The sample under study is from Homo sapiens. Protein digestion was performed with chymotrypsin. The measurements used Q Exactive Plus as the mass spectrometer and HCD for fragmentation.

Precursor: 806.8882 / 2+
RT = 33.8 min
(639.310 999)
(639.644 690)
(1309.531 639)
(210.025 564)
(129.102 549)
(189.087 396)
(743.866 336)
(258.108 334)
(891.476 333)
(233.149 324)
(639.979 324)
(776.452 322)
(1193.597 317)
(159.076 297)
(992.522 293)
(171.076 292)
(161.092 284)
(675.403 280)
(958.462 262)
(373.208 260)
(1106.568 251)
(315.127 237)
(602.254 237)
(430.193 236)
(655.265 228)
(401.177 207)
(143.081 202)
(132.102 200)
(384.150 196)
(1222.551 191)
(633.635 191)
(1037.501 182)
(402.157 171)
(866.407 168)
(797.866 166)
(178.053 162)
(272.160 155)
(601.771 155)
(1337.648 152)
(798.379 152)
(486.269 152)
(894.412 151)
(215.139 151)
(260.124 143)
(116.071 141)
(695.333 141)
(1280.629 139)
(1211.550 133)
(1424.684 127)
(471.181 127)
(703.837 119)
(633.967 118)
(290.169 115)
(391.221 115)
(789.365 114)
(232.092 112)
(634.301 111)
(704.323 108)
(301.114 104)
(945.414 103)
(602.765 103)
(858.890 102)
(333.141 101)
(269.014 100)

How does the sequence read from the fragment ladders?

From precursor m/z 806.8882 and charge 2+, the neutral mass comes to 1611.762 Da.

y ladder, read from the C-terminal end, beginning with water plus a proton (19.018):
y1 132.102: +113.084 = L/I
y2 233.149: +101.047 = T
y3 290.169: +57.020 = G
y4 391.221: +101.052 = T
y ion 675.403: +284.182 = maybe K + R; order not shown
y ion 776.452: +101.049 = T
y ion 891.476: +115.024 = D
y ion 992.522: +101.046 = T
y ion 1106.568: +114.046 = N
y ion 1193.597: +87.029 = S
y ion 1280.629: +87.032 = S
y ion 1337.648: +57.019 = G
y ion 1424.684: +87.036 = S
Step from the final y ion to the whole peptide (MH+): 188.09 = maybe S + T; order not shown

From a start of one proton (1.007), the b ions read from the N-terminal end:
b2 189.087: +188.080 = maybe G + M, or S + T; order not shown
b4 333.141: +144.054 = maybe G + S; order not shown
b ion 1222.551: +889.410 = an open gap

These singly charged ions give only part of the sequence: [188.080 Da]SGSSNTDT[284.182 Da]TGTL. Any L could be I.

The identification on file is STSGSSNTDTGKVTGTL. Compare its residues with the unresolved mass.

188.080 Da is ST, whose residues add up to 188.080.
284.182 Da is GKV, whose residues add up to 284.185.
Peptide mass: 1611.759 Da (calculated).

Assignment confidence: 99%
Annotated peaks: y1 at 132.10, y2 at 233.15, y3 at 290.17, y4 at 391.22, y7 at 675.40, y8 at 776.45, y9 at 891.48, y10 at 992.52, y11 at 1106.57, y12 at 1193.60, y13 at 1280.63, y14 at 1337.65, y15 at 1424.68, b2 at 189.09, b4 at 333.14, b13 at 1222.55, y2-H2O at 215.14, y3-H2O at 272.16, y4-H2O at 373.21, y15-H2O++ at 703.84, b2-H2O at 171.08, b3-H2O at 258.11, b4-H2O at 315.13, b5-H2O at 402.16, a2 at 161.09, prec-NH3++ at 798.38, internal-TG at 159.08, internal-SGS at 232.09, internal-TGT at 260.12